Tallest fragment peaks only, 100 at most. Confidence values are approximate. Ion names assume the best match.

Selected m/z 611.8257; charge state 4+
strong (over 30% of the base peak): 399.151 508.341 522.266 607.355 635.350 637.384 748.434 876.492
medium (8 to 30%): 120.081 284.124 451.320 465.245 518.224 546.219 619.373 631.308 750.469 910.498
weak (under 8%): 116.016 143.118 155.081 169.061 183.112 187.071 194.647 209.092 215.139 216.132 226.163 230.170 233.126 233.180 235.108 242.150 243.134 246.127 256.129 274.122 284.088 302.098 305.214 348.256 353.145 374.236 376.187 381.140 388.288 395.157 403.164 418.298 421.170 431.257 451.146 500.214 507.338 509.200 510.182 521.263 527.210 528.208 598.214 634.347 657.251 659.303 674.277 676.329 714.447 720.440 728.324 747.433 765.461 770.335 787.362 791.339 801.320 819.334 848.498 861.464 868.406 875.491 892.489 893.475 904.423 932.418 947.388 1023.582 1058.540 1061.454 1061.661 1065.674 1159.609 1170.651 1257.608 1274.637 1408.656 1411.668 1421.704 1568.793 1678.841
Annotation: [(451.320, "y1 +K[TMTpro]"), (226.163, "y1^2"), (508.341, "y2 +G"), (637.384, "y3 +E"), (750.469, "y4 +L"), (910.498, "y5 +C[Carbamidomethyl]"), (1023.582, "y6 +L"), (1170.651, "y7 +F"), (1568.793, "y11"), (465.245, "b1 +[TMTpro]-C[Carbamidomethyl]"), (522.266, "b2 +G"), (635.350, "b3 +I"), (748.434, "b4 +I"), (876.492, "b5 +Q"), (1159.609, "b8 +PGE"), (1274.637, "b9 +D"), (1421.704, "b10 +F"), (619.373, "y3-H2O"), (892.489, "y5-H2O"), (893.475, "y5-NH3"), (1678.841, "y12-H2O"), (1257.608, "b9-NH3"), (607.355, "a3"), (720.440, "a4"), (848.498, "a5"), (155.081, "int. PG"), (169.061, "int. GE-H2O"), (187.071, "int. GE"), (215.139, "int. LE-CO"), (242.150, "int. IQ"), (243.134, "int. LE"), (246.127, "int. LC[Carbamidomethyl]-CO"), (274.122, "int. LC[Carbamidomethyl]"), (284.088, "int. GED-H2O"), (284.124, "int. PGE"), (302.098, "int. GED"), (376.187, "int. DFL"), (399.151, "int. PGED"), (403.164, "int. C[Carbamidomethyl]LE"), (546.219, "int. PGEDF"), (659.303, "int. PGEDFL"), (120.081, "immonium F"), (305.214, "tag ion")]
Best match: [TMTpro]-C[Carbamidomethyl]GIIQPGEDFLC[Carbamidomethyl]LEGK[TMTpro] - near certain, 99%
Chemical formula: C95[13C]14H176N22[15N]4O32S2
Backbone bonds with an ion: 13 of 15
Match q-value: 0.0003
From protein: Plasma membrane calcium-transporting ATPase 3 (Atp2b3, Q64568)
Observed mass: 2443.274 Da
Order taken from the database: P6-E8

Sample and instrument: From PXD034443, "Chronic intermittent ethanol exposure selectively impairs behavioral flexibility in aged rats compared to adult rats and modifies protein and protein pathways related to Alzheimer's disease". The biological source of the sample is Rattus norvegicus. Conditions of this sample: material: hippocampus; time: aged (70 weeks old at start); tmt mix: ethanol gavage and water gavage rats; fraction: 2. Proteins were digested with trypsin. Tandem mass spectra were obtained on Q Exactive HF.